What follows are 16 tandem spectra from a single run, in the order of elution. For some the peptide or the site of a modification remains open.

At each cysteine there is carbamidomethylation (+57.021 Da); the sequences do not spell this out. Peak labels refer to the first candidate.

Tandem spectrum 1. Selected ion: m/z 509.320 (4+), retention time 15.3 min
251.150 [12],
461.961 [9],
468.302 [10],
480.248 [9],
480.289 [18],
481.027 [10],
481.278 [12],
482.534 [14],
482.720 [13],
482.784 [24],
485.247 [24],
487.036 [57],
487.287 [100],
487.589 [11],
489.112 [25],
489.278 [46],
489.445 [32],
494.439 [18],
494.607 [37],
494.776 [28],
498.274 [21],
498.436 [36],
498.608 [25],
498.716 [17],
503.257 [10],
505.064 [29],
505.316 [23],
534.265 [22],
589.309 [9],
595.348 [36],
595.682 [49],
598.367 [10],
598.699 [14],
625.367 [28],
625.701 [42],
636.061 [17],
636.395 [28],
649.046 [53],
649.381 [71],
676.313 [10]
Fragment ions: -
Best match: unassigned
Precursor neutral mass: 2033.251 Da

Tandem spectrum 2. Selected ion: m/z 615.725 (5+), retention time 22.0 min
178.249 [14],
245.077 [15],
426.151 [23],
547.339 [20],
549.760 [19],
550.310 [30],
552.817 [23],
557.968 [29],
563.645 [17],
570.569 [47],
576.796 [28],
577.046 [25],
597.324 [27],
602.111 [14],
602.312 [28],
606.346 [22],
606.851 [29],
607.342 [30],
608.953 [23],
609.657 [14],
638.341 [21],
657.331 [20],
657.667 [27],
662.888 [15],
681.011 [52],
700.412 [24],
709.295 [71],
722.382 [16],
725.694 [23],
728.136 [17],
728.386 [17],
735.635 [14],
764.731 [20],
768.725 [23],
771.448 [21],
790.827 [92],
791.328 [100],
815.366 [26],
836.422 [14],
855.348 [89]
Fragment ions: y11^2 552.817 | y20^3 725.694 | b8 771.448 | b11^2 550.310 | b13^2 662.888 | b18^3 657.331 | b19^3 681.011 | b18^3+i 657.667
Best match: GTSRVAAKKEAPKEEEEEAPAPKKAAGFF as its M+1 isotope 60%
Precursor neutral mass: 3073.589 Da (M+1 peak)

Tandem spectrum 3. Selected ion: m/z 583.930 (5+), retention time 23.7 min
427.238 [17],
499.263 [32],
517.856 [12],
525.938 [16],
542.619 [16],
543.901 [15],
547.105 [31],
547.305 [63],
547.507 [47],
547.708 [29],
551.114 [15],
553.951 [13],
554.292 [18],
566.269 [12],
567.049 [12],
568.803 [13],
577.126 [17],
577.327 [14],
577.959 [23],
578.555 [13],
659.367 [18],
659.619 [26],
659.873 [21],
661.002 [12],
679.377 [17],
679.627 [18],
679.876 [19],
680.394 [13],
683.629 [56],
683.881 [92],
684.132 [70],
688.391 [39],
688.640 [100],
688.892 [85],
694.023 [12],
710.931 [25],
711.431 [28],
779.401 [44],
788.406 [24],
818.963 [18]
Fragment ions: y12^3 427.238 | y14^3 499.263 | y19^3 661.002 | y20^3 694.023 | y26^5 547.105 | b10^2 517.856 | b14^2 710.931 | b16^2 818.963 | y26^5+i 547.305 | y26^5+2i 547.507 | y26^5+3i 547.708 | b14^2+i 711.431
Best match: ALPKKAKVVVVDGDTDGKSKTGAKEVQF 60%
Precursor neutral mass: 2914.614 Da

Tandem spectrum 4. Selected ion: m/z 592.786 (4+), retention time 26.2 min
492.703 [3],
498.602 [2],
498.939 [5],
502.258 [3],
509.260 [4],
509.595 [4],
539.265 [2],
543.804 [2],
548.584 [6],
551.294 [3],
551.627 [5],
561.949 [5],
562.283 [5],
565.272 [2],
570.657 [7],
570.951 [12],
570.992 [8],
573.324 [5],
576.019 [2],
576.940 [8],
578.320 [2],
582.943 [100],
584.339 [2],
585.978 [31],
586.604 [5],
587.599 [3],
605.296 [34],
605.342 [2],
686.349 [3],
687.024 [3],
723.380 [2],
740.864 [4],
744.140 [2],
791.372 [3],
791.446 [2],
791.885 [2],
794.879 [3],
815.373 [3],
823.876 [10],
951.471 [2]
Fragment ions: y5 605.342 | y7 791.446 | y8 951.471 | y12^2 686.349 | y14^2 823.876 | y14-17^2 815.373
Best match: RHHYKCDVPSHCSVGRM[Oxidation]LL 90%
Modified residues: oxidation on M17
Intensity explained: 7%
Precursor neutral mass: 2367.115 Da

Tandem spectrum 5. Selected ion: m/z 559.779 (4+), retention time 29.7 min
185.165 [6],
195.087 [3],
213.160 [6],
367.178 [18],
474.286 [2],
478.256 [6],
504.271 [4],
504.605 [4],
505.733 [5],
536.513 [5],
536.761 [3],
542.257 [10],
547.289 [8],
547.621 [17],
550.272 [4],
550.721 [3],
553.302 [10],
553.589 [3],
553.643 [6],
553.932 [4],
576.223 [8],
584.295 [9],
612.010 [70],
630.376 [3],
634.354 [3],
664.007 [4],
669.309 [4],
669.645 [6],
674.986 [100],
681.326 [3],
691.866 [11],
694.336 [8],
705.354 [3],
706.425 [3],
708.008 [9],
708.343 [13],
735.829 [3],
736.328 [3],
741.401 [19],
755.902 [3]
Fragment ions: y8^2 478.256 | y10^2 584.295 | y12^2 694.336 | y19^3 674.986 | y20^3 708.008 | b2 213.160 | b14^2 669.309 | a2 185.165 | y20^3+i 708.343
Best match: IVGGHQANAGYPDGM[Oxidation]KSIRTF as its M+1 isotope 90%
Modified residues: oxidation on M15
Intensity explained: 39%
Precursor neutral mass: 2235.087 Da (M+1 peak)

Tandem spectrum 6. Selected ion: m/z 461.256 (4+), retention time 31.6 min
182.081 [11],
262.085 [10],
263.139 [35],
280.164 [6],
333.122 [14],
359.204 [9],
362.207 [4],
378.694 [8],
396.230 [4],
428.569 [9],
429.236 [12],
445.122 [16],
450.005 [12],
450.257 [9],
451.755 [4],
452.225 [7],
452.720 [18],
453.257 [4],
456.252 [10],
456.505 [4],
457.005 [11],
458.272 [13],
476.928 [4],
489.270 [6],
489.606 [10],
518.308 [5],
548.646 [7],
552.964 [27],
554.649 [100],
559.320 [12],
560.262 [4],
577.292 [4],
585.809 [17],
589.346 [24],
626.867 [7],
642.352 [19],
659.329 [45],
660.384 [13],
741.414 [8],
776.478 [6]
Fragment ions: y3 359.204 | y4 458.272 | y5 559.320 | y5^2 280.164 | b10^2 585.809 | b11^2 642.352 | b11^3 428.569 | b10-17^2 577.292 | precursor-17^4 457.005
Best match: RGTLLEKEENITVSPR 90%
Modified residues: none
Intensity explained: 18%
Precursor neutral mass: 1840.995 Da

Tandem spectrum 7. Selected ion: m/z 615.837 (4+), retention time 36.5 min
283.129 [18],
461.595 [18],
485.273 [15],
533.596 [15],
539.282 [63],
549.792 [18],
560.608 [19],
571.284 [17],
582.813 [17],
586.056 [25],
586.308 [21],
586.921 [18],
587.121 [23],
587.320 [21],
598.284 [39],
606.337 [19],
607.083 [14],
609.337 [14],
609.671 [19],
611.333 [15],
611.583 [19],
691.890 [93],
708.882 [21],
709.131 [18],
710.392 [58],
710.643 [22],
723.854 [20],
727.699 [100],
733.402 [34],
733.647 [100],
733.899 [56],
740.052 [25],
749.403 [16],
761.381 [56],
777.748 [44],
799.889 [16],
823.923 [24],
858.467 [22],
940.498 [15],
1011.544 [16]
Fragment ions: y12^2 691.890 | y12^3 461.595 | y13^2 749.403 | y19^3 740.052 | y20^3 777.748 | b9^2 539.282 | precursor-17^4 611.333 | precursor-17^4+i 611.583
Best match: KLTSQKFEDPAEGEEVVRRKL as its M+1 isotope 60%
Precursor neutral mass: 2459.319 Da (M+1 peak)

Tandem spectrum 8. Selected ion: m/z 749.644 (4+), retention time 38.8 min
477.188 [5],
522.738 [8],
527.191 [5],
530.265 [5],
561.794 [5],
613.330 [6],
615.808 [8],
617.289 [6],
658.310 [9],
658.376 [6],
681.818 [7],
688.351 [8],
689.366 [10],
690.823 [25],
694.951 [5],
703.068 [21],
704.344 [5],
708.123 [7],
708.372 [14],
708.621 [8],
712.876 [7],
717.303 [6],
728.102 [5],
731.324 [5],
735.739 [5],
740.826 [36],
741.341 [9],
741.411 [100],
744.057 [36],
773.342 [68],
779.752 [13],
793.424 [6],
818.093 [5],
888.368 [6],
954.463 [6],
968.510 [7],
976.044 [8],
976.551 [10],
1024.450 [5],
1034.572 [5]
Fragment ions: y6 617.289 | y20^2 976.044 | y21^3 703.068 | y22^3 741.411 | y23^3 779.752 | y24^3 818.093 | b6 658.310 | b7 773.342 | b8 888.368 | b9^2 522.738 | b23^3 793.424 | y20^2+i 976.551
Best match: SLARDDDDRPGKIGAAGGRRTVLPPGAEF as its M+1 isotope 60%
Precursor neutral mass: 2994.547 Da (M+1 peak)

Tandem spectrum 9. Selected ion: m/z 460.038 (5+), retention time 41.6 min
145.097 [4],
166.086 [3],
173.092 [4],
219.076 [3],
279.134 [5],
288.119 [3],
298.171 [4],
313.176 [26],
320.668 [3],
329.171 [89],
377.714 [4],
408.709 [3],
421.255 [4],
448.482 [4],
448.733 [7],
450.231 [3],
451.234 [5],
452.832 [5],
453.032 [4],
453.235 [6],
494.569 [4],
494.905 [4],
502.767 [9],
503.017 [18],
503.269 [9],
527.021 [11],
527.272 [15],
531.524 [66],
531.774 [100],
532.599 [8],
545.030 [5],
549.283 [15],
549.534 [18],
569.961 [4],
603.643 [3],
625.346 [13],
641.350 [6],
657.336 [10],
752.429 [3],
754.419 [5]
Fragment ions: y1 166.086 | y6^2 408.709 | y12^3 494.569 | y14^3 569.961 | y15^3 603.643 | b2 173.092 | b3 288.119 | a2 145.097 | y12^3+i 494.905
Best match: TADAKTLIDHARADTQQHRF as its M+1 isotope 75%
Precursor neutral mass: 2295.154 Da (M+1 peak)

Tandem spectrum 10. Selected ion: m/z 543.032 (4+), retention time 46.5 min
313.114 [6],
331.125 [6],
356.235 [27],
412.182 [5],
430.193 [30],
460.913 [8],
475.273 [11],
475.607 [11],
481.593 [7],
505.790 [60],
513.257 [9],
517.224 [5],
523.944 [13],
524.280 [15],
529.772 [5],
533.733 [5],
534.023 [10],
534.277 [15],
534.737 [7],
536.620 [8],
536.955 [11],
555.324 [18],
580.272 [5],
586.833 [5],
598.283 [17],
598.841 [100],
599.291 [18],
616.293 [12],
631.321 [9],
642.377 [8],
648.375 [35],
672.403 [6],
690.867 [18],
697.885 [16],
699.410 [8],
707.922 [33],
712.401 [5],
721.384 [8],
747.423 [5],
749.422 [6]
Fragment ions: y5 599.291 | b10^2 586.833 | b13^2 721.384 | b14^3 523.944 | b14^3+i 524.280
Best match: TNARVRLLM[Oxidation]TPGDQGFRGY as its M+1 isotope 60%
Precursor neutral mass: 2168.099 Da (M+1 peak)

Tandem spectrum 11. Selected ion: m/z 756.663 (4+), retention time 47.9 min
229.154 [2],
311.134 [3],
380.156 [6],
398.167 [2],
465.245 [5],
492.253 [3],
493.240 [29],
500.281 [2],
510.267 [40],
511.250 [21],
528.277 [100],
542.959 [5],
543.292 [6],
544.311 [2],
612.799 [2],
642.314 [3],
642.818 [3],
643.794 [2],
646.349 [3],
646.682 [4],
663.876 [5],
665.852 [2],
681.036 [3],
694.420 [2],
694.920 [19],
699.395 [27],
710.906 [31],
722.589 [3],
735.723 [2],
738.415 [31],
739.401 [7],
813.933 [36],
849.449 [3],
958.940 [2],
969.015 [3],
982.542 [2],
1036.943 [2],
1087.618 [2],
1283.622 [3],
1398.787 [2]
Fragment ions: y2 229.154 | y14^2 665.852 | y18^2 813.933 | y18^3 542.959 | y19^2 849.449 | y22^2 969.015 | y22^3 646.349 | b11 1087.618 | b11^2 544.311 | b14^2 663.876 | b15^2 699.395 | b10-17^2 500.281 | b16-17^2 739.401 | internal PAAAPG 465.245 | internal PAPGST 511.250 | y18^3+i 543.292 | y22^3+i 646.682
Best match: M[Oxidation]ATAVKTALLAPAAAPGAAPPAPGSTAAKHSPL 60%
Precursor neutral mass: 3022.623 Da

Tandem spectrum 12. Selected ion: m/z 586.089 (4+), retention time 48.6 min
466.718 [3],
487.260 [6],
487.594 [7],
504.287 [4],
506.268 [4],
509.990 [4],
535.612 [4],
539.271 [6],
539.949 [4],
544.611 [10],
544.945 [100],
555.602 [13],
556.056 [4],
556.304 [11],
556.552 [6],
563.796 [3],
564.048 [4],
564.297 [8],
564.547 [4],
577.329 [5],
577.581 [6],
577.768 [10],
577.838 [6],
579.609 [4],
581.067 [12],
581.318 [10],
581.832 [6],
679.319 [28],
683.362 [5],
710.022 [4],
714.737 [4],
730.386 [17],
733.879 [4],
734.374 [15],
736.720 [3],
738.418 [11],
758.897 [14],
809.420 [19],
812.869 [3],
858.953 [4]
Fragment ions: y13^2 730.386 | y13^3 487.260 | y14^2 758.897 | y14^3 506.268 | y15^2 809.420 | y15^3 539.949 | y16^2 858.953 | y20^3 714.737 | y21^3 738.418 | precursor-17^4 581.832 | y13^3+i 487.594
Best match: KAAKILVTGPGQGRESAIREIF 90%
Modified residues: none
Intensity explained: 24%
Precursor neutral mass: 2340.327 Da

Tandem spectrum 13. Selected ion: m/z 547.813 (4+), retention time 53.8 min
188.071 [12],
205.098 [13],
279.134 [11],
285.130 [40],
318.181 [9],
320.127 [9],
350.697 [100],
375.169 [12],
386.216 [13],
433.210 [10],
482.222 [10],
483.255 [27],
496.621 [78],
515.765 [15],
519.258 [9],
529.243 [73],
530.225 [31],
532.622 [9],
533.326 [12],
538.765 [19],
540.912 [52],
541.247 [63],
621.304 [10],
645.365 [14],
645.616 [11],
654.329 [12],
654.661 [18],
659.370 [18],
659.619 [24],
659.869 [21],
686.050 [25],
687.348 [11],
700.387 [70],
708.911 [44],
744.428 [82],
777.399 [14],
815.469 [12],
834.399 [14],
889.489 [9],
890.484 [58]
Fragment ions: y6 700.387 | y6^2 350.697 | y7^2 386.216 | b13^2 708.911 | b14^2 744.428 | b14^3 496.621 | b19^3 686.050
Best match: IIKVLAKSM[Oxidation]DTSLAPDKVEL as its M+1 isotope 60%
Precursor neutral mass: 2187.223 Da (M+1 peak)

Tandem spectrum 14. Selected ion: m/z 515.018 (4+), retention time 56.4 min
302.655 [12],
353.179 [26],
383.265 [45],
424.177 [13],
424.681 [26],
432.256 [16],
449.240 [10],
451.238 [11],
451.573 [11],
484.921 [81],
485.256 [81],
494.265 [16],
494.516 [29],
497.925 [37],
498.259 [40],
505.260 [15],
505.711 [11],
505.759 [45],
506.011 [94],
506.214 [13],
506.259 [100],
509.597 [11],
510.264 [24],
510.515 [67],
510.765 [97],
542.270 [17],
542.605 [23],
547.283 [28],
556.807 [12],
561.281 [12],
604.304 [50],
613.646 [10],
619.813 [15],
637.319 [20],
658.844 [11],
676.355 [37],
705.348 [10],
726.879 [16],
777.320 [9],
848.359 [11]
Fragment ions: y4 432.256 | y5 547.283 | y6 604.304 | y6^2 302.655 | y7 705.348 | y7^2 353.179 | b12^2 619.813 | b13^2 676.355 | b13^3 451.238 | b14^2 726.879 | b14^3 484.921 | b16^3 542.270 | b17^3 561.281 | y12-18^2 556.807 | precursor-18^4 510.264 | precursor-17^4 510.515 | b13^3+i 451.573 | b14^3+i 485.256 | precursor-17^4+i 510.765 | b16^3+i 542.605
Best match: KIDDHM[Oxidation]GIAIAGLTGDGRSL as its M+1 isotope 90%
Modified residues: oxidation on M6
Intensity explained: 53%
Precursor neutral mass: 2056.043 Da (M+1 peak)

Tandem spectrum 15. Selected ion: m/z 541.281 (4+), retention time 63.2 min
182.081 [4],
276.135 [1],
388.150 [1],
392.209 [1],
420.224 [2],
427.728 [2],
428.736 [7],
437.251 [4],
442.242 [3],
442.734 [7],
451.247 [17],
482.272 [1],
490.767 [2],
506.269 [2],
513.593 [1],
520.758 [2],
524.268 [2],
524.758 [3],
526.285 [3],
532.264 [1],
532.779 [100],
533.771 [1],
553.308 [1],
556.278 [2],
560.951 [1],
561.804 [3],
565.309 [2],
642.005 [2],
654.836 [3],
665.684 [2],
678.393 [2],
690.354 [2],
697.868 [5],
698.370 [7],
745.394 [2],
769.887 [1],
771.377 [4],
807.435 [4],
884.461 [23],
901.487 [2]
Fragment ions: y5 482.272 | y6 553.308 | y10^2 490.767 | y11^2 526.285 | y12^2 561.804 | y14^2 654.836 | y15^2 690.354 | b8^2 392.209 | b9^2 427.728 | b11^2 520.758 | b12^2 556.278 | b16^2 769.887 | b16^3 513.593 | b18^3 560.951
Best match: GARLGQAEADAAAAREAAAAAHL 90%
Modified residues: none
Intensity explained: 11%
Precursor neutral mass: 2161.095 Da

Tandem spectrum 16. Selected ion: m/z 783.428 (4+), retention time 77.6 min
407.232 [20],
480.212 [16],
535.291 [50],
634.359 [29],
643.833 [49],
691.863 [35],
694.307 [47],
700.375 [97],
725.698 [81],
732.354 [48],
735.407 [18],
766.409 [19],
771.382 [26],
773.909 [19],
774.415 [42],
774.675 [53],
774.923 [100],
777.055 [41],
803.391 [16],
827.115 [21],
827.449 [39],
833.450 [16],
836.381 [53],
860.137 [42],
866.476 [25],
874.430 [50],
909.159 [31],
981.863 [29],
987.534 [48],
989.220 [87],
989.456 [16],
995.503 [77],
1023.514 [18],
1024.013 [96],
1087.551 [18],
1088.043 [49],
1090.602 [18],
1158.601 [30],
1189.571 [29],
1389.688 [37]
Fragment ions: y3 407.232 | y4 535.291 | y5 634.359 | y6 735.407 | y28^3 987.534 | b29^3 989.220
Best match: GISATDGVVIATEKKLPSALVDETTVQKIM[Oxidation] 60%
Precursor neutral mass: 3129.683 Da

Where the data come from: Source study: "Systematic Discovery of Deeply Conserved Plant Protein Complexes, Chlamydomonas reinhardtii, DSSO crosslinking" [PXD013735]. The sample was taken from Chlamydomonas reinhardtii. Recorded for this sample: run type: fraction series; strain: UTEX 90; material: whole-cell native extract; treatment: DSSO crosslinking (0.5 mM, 1 hour); extract: size exclusion chromatography fraction of native extract; fraction: SEC fraction 16. Enzymatic digestion was performed using chymotrypsin. The fragmentation method was CID, and the measurements were made on Orbitrap Fusion Lumos.